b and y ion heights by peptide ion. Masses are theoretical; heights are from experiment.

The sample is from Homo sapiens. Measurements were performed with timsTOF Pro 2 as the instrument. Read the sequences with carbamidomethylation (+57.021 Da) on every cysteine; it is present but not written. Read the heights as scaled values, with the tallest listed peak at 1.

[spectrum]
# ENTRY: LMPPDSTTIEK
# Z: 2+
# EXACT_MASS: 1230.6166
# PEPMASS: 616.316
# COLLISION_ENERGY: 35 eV
#mass/charge	abundance	Ion
245.132	1.00	b2
490.287	0.49	y4
591.335	0.61	y5
678.367	0.60	y6
793.394	1.00	y7
843.392	0.68	b8
890.447	0.31	y8
987.499	0.69	y9

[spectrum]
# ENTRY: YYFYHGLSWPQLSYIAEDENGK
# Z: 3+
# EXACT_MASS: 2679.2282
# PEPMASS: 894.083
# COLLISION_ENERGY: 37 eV
#mass/charge	abundance	Ion
318.177	0.76	y3
447.220	0.33	y4
563.257	0.88	y10++
609.274	0.74	b9++
691.289	0.11	y6
721.830	0.87	b11++
732.354	0.93	y13++
762.326	0.55	y7
774.325	0.13	b5
778.372	0.82	b12++
875.411	0.35	y8
944.430	0.56	b7
959.962	0.73	b15++
1038.474	1.00	y9
1125.506	0.57	y10
1217.542	0.68	b9
1238.590	0.30	y11
1442.653	0.25	b11

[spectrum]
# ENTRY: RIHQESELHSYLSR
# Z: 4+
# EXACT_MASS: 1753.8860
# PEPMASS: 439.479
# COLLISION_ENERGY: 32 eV
#mass/charge	abundance	Ion
262.151	0.61	y2
375.235	0.71	y3
376.196	0.72	b6++
407.251	1.00	b3
535.310	0.45	b4
538.298	0.77	y4
546.278	0.71	y9++
625.330	0.74	y5
664.353	0.31	b5
762.389	0.30	y6
875.473	0.61	y7
880.427	0.41	b7

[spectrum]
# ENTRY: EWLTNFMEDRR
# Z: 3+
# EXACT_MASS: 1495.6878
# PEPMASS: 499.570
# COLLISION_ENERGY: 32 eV
#mass/charge	abundance	Ion
331.220	0.55	y2
353.669	0.66	y5++
427.203	0.77	y6++
429.213	0.45	b3
446.247	0.21	y3
484.224	0.36	y7++
534.748	1.00	y8++
591.290	0.47	y9++
684.330	0.66	y10++
706.330	0.41	y5
853.398	0.26	y6
967.441	0.20	y7
1068.489	0.45	y8

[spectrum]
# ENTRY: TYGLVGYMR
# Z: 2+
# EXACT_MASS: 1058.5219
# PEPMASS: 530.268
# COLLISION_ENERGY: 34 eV
#mass/charge	abundance	Ion
265.118	0.23	b2
306.159	0.41	y2
322.140	0.41	b3
526.244	0.42	y4
625.313	0.51	y5
738.397	0.54	y6
795.418	1.00	y7
958.482	0.26	y8

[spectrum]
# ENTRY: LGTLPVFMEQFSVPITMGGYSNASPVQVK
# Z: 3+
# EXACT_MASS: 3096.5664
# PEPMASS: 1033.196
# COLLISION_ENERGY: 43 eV
#mass/charge	abundance	Ion
570.361	0.39	y5
581.366	0.45	b6
657.393	0.43	y6
719.853	0.57	y14++
728.430	0.20	y7
824.922	1.00	y16++
842.473	0.32	y8
859.475	0.08	b8
929.505	0.43	y9
1116.576	0.39	b10
1149.590	0.62	y11
1206.611	0.52	y12
1438.699	0.23	y14

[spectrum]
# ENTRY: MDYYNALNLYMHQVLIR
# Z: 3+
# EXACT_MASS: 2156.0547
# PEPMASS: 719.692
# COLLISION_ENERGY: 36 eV
#mass/charge	abundance	Ion
288.203	0.47	y2
383.240	1.00	y6++
500.355	0.79	y4
586.834	0.79	y9++
628.414	0.80	y5
643.856	0.61	y10++
687.244	0.95	b5
700.398	0.10	y11++
735.916	0.50	y12++
765.473	0.58	y6
896.513	0.35	y7
1013.514	0.52	y16++
1059.577	0.55	y8
1286.704	0.29	y10
1399.788	0.14	y11

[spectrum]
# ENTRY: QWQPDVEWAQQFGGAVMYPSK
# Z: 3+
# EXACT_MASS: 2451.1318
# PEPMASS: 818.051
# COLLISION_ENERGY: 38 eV
#mass/charge	abundance	Ion
234.145	0.77	y2
313.154	0.25	y5++
315.145	0.56	b2
331.198	0.57	y3
443.204	0.51	b3
494.261	1.00	y4
528.763	0.78	y10++
540.257	0.68	b4
592.792	0.74	y11++
625.301	0.38	y5
655.283	0.72	b5
656.821	0.77	y12++
724.370	0.19	y6
754.352	0.81	b6
785.380	0.70	y14++
795.407	0.42	y7
852.428	0.43	y8
883.394	0.34	b7
909.450	0.94	y9
1005.475	0.75	y18++
1056.518	0.89	y10
1069.474	0.48	b8
1069.504	0.16	y19++
1140.511	0.11	b9
1184.577	0.41	y11
1268.569	0.41	b10
1312.635	0.35	y12
1383.673	0.35	y13

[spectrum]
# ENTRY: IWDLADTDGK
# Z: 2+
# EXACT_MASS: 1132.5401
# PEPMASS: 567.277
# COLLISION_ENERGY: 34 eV
#mass/charge	abundance	Ion
415.198	0.65	b3
420.209	0.47	y4
535.236	0.54	y5
606.273	0.85	y6
719.357	0.57	y7
834.384	1.00	y8
1020.463	0.32	y9

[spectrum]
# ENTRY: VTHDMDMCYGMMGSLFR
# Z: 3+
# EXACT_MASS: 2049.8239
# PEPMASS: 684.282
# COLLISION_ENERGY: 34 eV
#mass/charge	abundance	Ion
453.209	0.56	b4
522.303	0.62	y4
579.325	0.72	y5
584.250	0.19	b5
605.720	0.83	b10++
671.240	0.42	b11++
699.277	0.64	b6
710.365	0.22	y6
830.317	0.73	b7
841.406	0.55	y7
898.427	1.00	y8
990.348	0.10	b8
1061.491	0.17	y9
1153.411	0.17	b9
1210.433	0.56	b10
1341.473	0.35	b11

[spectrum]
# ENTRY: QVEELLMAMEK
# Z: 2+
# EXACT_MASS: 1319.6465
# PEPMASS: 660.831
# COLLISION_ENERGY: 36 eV
#mass/charge	abundance	Ion
276.155	0.56	y2
407.196	0.51	y3
478.233	0.50	y4
609.273	0.21	y5
722.358	1.00	y6
964.484	0.46	y8
1093.527	0.25	y9